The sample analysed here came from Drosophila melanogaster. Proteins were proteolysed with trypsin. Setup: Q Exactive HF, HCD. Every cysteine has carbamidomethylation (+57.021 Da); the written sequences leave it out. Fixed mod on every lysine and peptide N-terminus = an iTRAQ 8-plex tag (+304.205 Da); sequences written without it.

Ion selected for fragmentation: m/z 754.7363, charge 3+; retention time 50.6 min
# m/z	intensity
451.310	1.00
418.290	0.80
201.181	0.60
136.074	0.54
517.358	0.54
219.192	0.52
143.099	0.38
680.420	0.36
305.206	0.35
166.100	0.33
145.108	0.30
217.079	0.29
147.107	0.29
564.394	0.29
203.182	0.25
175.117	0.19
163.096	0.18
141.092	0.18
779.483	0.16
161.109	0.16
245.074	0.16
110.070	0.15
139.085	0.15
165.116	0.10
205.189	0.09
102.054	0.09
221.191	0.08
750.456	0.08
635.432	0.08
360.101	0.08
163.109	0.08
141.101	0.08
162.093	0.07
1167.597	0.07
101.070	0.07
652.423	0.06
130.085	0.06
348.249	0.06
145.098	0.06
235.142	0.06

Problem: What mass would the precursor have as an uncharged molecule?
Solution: M = (m/z − 1.00728) × 3 = 2261.187 Da.

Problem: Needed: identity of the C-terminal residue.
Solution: Residue: lysine (K).

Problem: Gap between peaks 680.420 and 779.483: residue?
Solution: The difference is 99.063, which corresponds to valine (V), residue mass 99.068.

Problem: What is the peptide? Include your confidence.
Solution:
1) IVYVGDDTTDEDAIK, 99%

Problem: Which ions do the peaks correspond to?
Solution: 102.054 -> immonium E | 136.074 -> immonium Y | 217.079 -> internal-DT | 245.074 -> internal-DE | 305.206 -> cleaved tag | 360.101 -> internal-DED | 418.290 -> b1 | 451.310 -> y1 | 517.358 -> b2 | 564.394 -> y2 | 635.432 -> y3 | 652.423 -> a3 | 680.420 -> b3 | 750.456 -> y4 | 779.483 -> b4 | 1167.597 -> b8

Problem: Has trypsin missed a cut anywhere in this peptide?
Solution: None present.

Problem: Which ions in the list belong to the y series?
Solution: y1, y2, y3 and y4.